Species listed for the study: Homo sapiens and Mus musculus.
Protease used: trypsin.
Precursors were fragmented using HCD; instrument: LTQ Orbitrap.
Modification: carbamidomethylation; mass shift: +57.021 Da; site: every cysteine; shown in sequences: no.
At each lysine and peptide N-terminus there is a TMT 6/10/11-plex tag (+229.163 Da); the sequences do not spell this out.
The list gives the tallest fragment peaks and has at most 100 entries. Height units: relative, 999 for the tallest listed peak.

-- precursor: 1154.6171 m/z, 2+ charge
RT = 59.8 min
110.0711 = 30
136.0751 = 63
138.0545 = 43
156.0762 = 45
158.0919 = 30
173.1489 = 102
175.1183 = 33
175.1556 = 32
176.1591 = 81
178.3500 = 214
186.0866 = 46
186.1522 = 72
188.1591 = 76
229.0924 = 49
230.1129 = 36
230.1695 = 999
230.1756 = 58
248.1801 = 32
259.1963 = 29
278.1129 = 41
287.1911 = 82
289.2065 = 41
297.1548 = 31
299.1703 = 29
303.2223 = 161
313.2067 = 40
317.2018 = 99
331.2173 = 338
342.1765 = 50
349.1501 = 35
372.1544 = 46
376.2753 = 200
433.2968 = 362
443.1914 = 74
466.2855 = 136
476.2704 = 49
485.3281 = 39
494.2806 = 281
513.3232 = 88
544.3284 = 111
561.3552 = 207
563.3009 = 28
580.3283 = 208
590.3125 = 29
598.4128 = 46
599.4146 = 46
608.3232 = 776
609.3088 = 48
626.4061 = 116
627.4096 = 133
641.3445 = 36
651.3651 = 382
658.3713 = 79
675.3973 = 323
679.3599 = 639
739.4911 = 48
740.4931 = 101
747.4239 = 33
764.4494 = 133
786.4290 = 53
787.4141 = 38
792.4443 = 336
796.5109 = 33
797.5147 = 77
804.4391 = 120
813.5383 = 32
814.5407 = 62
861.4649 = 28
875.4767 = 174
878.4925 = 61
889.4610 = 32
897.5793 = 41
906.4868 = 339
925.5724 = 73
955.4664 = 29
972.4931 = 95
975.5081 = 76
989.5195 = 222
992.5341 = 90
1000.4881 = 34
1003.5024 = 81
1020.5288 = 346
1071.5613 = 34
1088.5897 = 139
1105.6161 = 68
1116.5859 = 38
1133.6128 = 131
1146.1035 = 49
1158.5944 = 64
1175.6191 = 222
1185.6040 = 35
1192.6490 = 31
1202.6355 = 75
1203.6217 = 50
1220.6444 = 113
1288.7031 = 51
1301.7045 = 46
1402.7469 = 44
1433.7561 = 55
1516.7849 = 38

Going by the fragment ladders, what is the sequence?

The precursor is at m/z 1154.6171, its charge is 2+, and its neutral mass is 2307.220 Da.

Starting from water plus a proton (19.018), the y series reads from the C-terminus:
y1 376.2753: +357.2575 = K(+229.16)
y2 433.2968: +57.0215 = G
y3 561.3552: +128.0584 = Q
y4 675.3973: +114.0421 = N
y5 804.4391: +129.0418 = E
y6 875.4767: +71.0376 = A
y7 989.5195: +114.0428 = N
y8 1088.5897: +99.0702 = V
y9 1175.6191: +87.0294 = S
y10 1288.7031: +113.0840 = L/I
y11 1402.7469: +114.0438 = N
y12 1516.7849: +114.0380 = N
Remaining mass between the last y ion and MH+: 791.44 = a gap, left open

b series, read from the N-terminus, starting from a proton (1.007):
b1 331.2173: +330.2100 = T with the terminal +229.16
b2 494.2806: +163.0633 = Y
b3 608.3232: +114.0426 = N
b4 679.3599: +71.0367 = A
b5 792.4443: +113.0844 = L/I
b6 906.4868: +114.0425 = N
b7 1020.5288: +114.0420 = N
b8 1133.6128: +113.0840 = L/I
b9 1220.6444: +87.0316 = S
b11 1433.7561: +213.1117 = possibly G + R, or N + V (order not shown)

The matched peptide reads TYNALNNLSVNAENQGK and has a calculated mass of 2307.222 Da. The steps do not tell L from I, so the letters chosen there are not shown by the ladders.

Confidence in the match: 0.99
Peak identities: {"136.0751": "immonium Y", "158.0919": "internal NA-CO", "186.0866": "internal NA", "229.0924": "internal NN", "230.1695": "tag ion", "278.1129": "internal YN", "299.1703": "internal NAL", "303.2223": "a(1)", "331.2173": "b(1)", "342.1765": "internal LNN", "349.1501": "internal YNA", "376.2753": "y(1)", "433.2968": "y(2)", "466.2855": "a(2)", "476.2704": "b(2)-H2O", "494.2806": "b(2)", "544.3284": "y(3)-NH3", "561.3552": "y(3)", "580.3283": "a(3)", "590.3125": "b(3)-H2O", "608.3232": "b(3)", "651.3651": "a(4)", "658.3713": "y(4)-NH3", "675.3973": "y(4)", "679.3599": "b(4)", "764.4494": "a(5)", "786.4290": "y(5)-H2O", "787.4141": "y(5)-NH3", "792.4443": "b(5)", "804.4391": "y(5)", "875.4767": "y(6)", "878.4925": "a(6)", "889.4610": "b(6)-NH3", "906.4868": "b(6)", "972.4931": "y(7)-NH3", "989.5195": "y(7)", "992.5341": "a(7)", "1003.5024": "b(7)-NH3", "1020.5288": "b(7)", "1071.5613": "y(8)-NH3", "1088.5897": "y(8)", "1105.6161": "a(8)", "1116.5859": "b(8)-NH3", "1133.6128": "b(8)", "1146.1035": "precursor-NH3^2+", "1158.5944": "y(9)-NH3", "1175.6191": "y(9)", "1192.6490": "a(9)", "1202.6355": "b(9)-H2O", "1203.6217": "b(9)-NH3", "1220.6444": "b(9)", "1288.7031": "y(10)", "1301.7045": "b(10)-H2O", "1402.7469": "y(11)", "1433.7561": "b(11)", "1516.7849": "y(12)"}